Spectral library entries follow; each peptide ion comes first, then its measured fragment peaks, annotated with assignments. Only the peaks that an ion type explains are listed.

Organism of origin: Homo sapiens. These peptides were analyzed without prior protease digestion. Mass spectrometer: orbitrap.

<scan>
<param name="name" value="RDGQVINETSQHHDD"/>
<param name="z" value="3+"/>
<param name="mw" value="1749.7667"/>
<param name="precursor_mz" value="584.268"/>
<productMz>386.130 457.217 523.194 528.291 556.285 641.373 669.373 738.277 783.413 839.322 968.373 1082.413</productMz>
<h>2200 6327 1987 4533 10000 1530 2657 1198 1940 1611 1009 1964</h>
<assignment>"y3" "b4" "y4" "a5" "b5" "a6" "b6" "y6" "b7" "y7" "y8" "y9"</assignment>
</scan>
Estimated confidence: 99%